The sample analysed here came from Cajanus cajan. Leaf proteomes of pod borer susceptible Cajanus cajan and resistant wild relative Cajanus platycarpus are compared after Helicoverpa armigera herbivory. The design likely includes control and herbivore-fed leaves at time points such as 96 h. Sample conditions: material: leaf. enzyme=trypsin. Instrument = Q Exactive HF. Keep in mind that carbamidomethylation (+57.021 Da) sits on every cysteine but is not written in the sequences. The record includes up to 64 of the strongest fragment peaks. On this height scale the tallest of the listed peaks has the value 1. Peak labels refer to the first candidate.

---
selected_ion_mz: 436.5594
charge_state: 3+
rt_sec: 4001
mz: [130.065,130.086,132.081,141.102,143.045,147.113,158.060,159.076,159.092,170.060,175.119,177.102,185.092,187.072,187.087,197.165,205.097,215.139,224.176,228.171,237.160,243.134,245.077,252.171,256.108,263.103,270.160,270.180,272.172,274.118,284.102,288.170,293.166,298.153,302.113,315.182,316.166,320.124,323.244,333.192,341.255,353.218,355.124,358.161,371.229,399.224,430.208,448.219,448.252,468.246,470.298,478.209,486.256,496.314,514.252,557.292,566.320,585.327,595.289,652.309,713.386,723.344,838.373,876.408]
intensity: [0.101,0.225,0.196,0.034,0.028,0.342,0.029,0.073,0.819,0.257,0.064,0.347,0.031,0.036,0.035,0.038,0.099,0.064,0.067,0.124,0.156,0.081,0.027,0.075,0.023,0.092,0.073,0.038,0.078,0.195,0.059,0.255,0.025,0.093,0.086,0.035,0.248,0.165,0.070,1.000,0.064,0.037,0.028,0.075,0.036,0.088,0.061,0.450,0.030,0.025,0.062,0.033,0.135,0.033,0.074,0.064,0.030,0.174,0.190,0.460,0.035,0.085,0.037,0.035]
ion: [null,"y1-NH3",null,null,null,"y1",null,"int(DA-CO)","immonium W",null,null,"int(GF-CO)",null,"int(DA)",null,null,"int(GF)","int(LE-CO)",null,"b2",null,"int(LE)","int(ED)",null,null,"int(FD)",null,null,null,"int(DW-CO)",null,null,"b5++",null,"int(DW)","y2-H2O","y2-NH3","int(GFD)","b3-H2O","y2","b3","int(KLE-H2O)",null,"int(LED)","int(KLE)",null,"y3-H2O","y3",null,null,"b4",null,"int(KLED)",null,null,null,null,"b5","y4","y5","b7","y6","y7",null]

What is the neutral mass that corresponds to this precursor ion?
Neutral mass = 3 × (m/z − 1.00728) = 1306.656 Da.

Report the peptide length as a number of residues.
The peptide has 11 residues.

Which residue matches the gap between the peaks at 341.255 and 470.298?
The gap comes to 129.043. The residue that fits is glutamate (E), residue mass 129.043.

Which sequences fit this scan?
* VKLEDAGFDWK (confidence 0.99)

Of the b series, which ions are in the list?
b2, b3, b4, b5 and b7.